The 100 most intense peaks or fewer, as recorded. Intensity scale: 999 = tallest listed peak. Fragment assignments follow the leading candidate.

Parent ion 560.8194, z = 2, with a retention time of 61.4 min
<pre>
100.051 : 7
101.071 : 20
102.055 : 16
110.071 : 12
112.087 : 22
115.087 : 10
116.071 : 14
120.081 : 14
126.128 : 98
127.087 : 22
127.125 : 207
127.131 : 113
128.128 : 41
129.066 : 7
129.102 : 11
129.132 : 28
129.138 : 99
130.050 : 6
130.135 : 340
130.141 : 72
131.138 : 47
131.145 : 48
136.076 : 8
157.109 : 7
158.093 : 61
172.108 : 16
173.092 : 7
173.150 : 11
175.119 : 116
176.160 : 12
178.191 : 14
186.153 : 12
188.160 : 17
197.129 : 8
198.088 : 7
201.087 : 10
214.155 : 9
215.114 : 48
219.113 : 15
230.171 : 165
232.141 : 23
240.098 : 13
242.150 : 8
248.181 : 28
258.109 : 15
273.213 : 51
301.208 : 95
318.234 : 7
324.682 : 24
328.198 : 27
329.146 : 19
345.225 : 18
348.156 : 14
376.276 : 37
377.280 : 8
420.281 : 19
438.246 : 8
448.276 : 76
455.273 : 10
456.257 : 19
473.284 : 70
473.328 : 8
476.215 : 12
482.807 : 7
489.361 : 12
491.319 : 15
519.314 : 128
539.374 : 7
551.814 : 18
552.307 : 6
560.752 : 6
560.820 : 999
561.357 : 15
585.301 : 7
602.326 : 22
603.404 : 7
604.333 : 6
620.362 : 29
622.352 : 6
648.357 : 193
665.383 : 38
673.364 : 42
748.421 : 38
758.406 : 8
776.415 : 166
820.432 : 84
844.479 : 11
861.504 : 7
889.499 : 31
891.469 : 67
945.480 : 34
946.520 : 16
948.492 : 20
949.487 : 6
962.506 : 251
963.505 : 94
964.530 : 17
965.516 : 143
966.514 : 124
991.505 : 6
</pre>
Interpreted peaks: 175.119 [y1 +R] | 232.141 [y2 +G] | 345.225 [y3 +L] | 473.284 [y4 +Q] | 602.326 [y5 +E] | 673.364 [y6 +A] | 820.432 [y7 +F] | 301.208 [b1 +(tmt)-A] | 448.276 [b2 +F] | 519.314 [b3 +A] | 648.357 [b4 +E] | 776.415 [b5 +Q] | 889.499 [b6 +L] | 946.520 [b7 +G] | 157.109 [y1-H2O] | 158.093 [y1-NH3] | 215.114 [y2-NH3] | 328.198 [y3-NH3] | 455.273 [y4-H2O] | 456.257 [y4-NH3] | 585.301 [y5-NH3] | 758.406 [b5-H2O] | 273.213 [a1] | 420.281 [a2] | 491.319 [a3] | 620.362 [a4] | 748.421 [a5] | 861.504 [a6] | 551.814 [prec-H2O 2+] | 552.307 [prec-NH3 2+] | 560.820 [prec 2+] | 173.092 [AE-CO internal] | 201.087 [AE internal] | 214.155 [QL-CO internal] | 219.113 [FA internal] | 240.098 [EQ-H2O internal] | 242.150 [QL internal] | 258.109 [EQ internal] | 329.146 [AEQ internal] | 348.156 [FAE internal] | 476.215 [FAEQ internal] | 101.071 [imm Q] | 102.055 [imm E] | 112.087 [imm R-NH3] | 120.081 [imm F] | 230.171 [tag ion] | 126.128 [reporter] | 127.125 [reporter] | 127.131 [reporter] | 128.128 [reporter] | 129.132 [reporter] | 129.138 [reporter] | 130.135 [reporter] | 130.141 [reporter] | 131.138 [reporter] | 131.145 [reporter]
First choice: (tmt)-AFAEQLGR
Confidence: confident
Mods: a TMT 6/10/11-plex tag on the N-terminus | Chemical formula: C47[13C]4H82N13[15N]O14 | Monoisotopic mass: 1119.6239 Da | Precursor mass error: +0.3 ppm | Explained intensity: 77% | Backbone bonds with an ion: 7 of 7 | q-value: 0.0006 | Source protein: Probable D-lactate dehydrogenase, mitochondrial (LDHD, Q86WU2) | Organism: Homo sapiens | Neutral mass: 1119.624 Da | Order not shown by the fragments: none

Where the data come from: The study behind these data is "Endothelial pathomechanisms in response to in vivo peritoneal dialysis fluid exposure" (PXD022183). Organism(s): Homo sapiens. Peptides were produced with trypsin as the protease. Tandem mass spectra were obtained on Q Exactive by means of HCD fragmentation.